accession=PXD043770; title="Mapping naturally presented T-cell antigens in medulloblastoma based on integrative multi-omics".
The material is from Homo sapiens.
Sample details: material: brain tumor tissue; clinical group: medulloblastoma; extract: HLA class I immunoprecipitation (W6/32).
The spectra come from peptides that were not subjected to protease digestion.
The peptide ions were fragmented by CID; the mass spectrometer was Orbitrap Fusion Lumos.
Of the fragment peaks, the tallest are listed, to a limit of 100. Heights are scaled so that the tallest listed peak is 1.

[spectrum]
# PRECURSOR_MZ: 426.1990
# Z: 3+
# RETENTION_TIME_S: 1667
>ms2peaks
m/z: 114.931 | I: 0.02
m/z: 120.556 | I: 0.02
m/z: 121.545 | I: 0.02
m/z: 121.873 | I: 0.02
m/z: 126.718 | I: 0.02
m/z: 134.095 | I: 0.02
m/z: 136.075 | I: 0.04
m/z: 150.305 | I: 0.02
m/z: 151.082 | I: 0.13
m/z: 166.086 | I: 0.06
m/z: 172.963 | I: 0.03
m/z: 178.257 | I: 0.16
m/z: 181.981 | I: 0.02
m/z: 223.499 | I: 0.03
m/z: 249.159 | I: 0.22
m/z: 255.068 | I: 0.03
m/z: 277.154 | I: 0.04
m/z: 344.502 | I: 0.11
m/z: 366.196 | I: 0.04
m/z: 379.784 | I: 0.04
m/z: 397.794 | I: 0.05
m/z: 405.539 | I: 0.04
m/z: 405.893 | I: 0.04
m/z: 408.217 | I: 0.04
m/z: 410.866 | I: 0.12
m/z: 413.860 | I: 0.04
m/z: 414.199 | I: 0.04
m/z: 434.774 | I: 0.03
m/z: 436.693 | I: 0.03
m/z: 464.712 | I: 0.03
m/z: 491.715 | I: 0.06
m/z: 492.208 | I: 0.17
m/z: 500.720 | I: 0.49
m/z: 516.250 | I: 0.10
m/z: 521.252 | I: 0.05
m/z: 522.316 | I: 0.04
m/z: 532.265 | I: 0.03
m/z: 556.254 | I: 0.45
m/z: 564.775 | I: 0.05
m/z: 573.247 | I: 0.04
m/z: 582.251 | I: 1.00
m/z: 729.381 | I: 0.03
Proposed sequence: IYHFMNGTFF (fairly high, 90%)
PTMs: none
Chemical formula: C63H81N13O14S
Precursor mass error: +0.4 ppm
Cleavages seen: 4 of 9
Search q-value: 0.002
Protein match: Helicase POLQ-like (HELQ, Q8TDG4)
Protein's organism: Homo sapiens
Observed mass: 1275.575 Da
Fragment ions:
imm Y	136.08
y1+	166.09
a2+	249.16
b2+	277.15
y3+	414.20
y8-H2O++	491.72
y8-NH3++	492.21
y8++	500.72
b9++	556.25
y9-H2O++	573.25
y9++	582.25